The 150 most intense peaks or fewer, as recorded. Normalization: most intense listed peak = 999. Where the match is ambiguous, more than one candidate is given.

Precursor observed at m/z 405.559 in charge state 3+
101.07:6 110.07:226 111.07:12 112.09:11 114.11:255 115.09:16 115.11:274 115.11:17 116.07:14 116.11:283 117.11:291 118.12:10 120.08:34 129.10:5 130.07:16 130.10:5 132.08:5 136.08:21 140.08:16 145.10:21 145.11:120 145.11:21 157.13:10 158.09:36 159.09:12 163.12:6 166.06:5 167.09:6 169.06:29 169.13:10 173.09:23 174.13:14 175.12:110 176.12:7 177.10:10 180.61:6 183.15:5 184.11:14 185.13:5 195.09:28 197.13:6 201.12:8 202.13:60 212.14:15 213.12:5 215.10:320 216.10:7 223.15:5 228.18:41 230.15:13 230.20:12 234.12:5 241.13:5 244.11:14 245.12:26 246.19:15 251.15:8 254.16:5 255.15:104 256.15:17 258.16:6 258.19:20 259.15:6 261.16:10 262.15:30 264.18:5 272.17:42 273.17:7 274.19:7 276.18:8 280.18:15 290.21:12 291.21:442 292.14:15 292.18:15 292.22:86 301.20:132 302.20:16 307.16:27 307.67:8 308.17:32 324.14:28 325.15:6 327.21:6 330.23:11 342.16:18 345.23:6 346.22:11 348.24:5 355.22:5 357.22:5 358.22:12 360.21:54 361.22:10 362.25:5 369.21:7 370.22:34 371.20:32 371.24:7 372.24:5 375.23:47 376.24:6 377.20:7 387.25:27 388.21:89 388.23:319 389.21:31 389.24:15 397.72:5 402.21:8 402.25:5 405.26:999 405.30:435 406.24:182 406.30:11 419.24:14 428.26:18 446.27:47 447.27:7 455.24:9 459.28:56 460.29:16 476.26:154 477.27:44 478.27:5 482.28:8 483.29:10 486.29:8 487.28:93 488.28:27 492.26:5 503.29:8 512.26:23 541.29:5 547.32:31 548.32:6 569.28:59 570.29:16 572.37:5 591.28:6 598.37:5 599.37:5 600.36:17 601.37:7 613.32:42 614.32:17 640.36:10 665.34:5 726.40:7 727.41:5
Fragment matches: 175.12 = y1 | 262.15 = y2 | 375.23 = y3 | 446.27 = y4 | 547.32 = y5 | 308.17 = b1 | 455.24 = b2 | 512.26 = b3 | 569.28 = b4 | 158.09 = y1-NH3 | 245.12 = y2-NH3 | 357.22 = y3-H2O | 428.26 = y4-H2O | 280.18 = a1 | 541.29 = a4 | 112.09 = imm(R-NH3) | 120.08 = imm(F) | 136.08 = imm(Y) | 145.11 = tag ion | 114.11 = tag reporter | 115.11 = tag reporter | 115.11 = tag reporter | 116.11 = tag reporter | 117.11 = tag reporter | 118.12 = tag reporter isotope | 176.12 = y1 isotope | 376.24 = y3 isotope | 447.27 = y4 isotope | 548.32 = y5 isotope | 570.29 = b4 isotope
Potential peptides:
1) [iTRAQ4plex]-YFGGVTALSR | very likely, 90%
Modified residues: an iTRAQ 4-plex tag on the N-terminus
Molecular formula: C53[13C]3H87N14[15N]O15
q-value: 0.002

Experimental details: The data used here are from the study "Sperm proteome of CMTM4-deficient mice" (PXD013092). This sample is of Mus musculus origin. Recorded for this sample: material: sperm; itraq mix: Cmtm4 knockout and wild type. Digest: trypsin. The measurements were made on Q Exactive.